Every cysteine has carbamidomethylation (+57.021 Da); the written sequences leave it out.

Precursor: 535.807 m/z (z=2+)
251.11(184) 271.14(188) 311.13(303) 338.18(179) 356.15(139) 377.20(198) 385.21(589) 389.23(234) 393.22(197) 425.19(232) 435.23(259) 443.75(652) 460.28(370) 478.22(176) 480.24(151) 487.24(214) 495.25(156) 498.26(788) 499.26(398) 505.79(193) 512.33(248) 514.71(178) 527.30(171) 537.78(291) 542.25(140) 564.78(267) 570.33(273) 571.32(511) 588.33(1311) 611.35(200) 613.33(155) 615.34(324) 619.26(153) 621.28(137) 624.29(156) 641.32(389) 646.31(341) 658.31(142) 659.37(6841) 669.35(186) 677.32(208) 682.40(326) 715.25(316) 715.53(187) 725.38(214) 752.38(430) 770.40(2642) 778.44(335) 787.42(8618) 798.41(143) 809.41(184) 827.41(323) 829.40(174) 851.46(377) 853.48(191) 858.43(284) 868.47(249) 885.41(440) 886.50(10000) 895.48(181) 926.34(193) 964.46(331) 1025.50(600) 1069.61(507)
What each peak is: y3 at 389.23 | y4 at 460.28 | y5 at 588.33 | y6 at 659.37 | y7 at 787.42 | y8 at 886.50 | y8 2+ at 443.75 | b6 at 611.35 | b7 at 682.40 | y5-H2O at 570.33 | y5-NH3 at 571.32 | y7-NH3 at 770.40 | y7-H2O 2+ at 385.21 | y8-H2O at 868.47 | y8-NH3 2+ at 435.23 | b8-NH3 at 778.44 | precursor-NH3 2+ at 527.30 | internal AQA at 271.14
Top hit: AIVQAQALEK
Certainty: confident
Cleavages seen: 6 of 9; Protein match: Bromodomain-containing protein (PDIGIT_LOCUS12168, A0A9W4UPE6); Residues: 857-866; Observed mass: 1069.599 Da; Cleavage: one end was not made by the enzyme

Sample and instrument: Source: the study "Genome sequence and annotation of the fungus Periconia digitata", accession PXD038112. The specimen is from Periconia digitata. Sample conditions: strain: Y3 (CNCM I-4278); material: mycelium. Digestion protease: trypsin. The spectra were recorded on timsTOF Pro.